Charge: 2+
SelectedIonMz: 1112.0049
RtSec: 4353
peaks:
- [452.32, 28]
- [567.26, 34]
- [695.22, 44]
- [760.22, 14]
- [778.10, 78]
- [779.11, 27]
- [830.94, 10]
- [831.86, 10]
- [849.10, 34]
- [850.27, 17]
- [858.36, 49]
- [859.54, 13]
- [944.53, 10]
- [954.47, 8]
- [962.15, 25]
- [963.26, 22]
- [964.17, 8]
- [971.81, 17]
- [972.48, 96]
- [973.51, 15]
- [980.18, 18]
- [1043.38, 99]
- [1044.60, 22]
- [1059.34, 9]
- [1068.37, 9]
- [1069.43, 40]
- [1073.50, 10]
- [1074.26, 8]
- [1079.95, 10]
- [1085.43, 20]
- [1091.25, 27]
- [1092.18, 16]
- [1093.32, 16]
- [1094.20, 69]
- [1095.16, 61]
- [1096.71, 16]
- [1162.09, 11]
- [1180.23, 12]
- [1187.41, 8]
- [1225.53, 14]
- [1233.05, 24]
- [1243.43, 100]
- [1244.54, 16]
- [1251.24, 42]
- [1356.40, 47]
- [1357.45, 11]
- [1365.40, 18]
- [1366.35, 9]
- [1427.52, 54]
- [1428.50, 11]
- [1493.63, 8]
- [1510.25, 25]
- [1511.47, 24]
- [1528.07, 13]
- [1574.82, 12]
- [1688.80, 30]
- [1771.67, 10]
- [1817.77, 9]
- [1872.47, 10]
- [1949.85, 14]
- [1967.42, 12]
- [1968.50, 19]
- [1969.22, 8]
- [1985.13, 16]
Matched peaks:
  1243.43 y11
  1043.38 y9
  972.48 y8
  778.10 b6-18
  1427.52 y13
  858.36 y7
  1356.40 y12
  695.22 y6
  1251.24 b11
  849.10 b7-18
  567.26 y5
  1688.80 y15
  452.32 y4
  1091.25 b9-18
  962.15 b8-18
  980.18 b8
  1365.40 b12
  1092.18 b9-18 isotope
  1244.54 y11 isotope
  973.51 y8 isotope
  1225.53 y11-18
  859.54 y7 isotope
  1180.23 b10
  1574.82 y14
  1357.45 y12 isotope
  1428.50 y13 isotope
  1771.67 b15
  1872.47 b16
  1817.77 y16
  1366.35 b12 isotope
Best hit: EM(+15.99)EENFALEAANYQDTIGR(+6.02), confident
Modified residues: oxidation on M2 and a heavy SILAC label on R19
Calculated monoisotopic mass: 2221.9893 Da
Mass error: +2.7 ppm
Backbone bonds with an ion: 13 of 18
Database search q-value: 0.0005
Source protein: Vimentin (Vim, P20152)
Location: 346-364
Observed mass: 2221.995 Da
Order not fixed by the main ion series: E1-E3, E9-A10, I17-R19

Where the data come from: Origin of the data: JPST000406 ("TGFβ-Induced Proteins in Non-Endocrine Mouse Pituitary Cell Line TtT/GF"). Organism(s): Mus musculus. The study asks which proteins are induced by TGFβ in the mouse pituitary cell line TtT/GF, which has folliculostellate and pericyte-like properties. SILAC was used: vehicle-treated cells in light medium were mixed with heavy-labelled cells treated with TGFβ or with the TGFβ receptor I inhibitor SB431542, in three experiments, with fractionated samples measured twice. Sample conditions: strain: TtT/GF; material: cultured cells; silac mix: vehicle (light) and SB431542 TGFβ receptor I inhibitor (heavy); fraction: fraction 1. The digesting enzyme was trypsin. For these measurements the instrument was LTQ Orbitrap. Fragment m/z values are accurate only to about 0.5.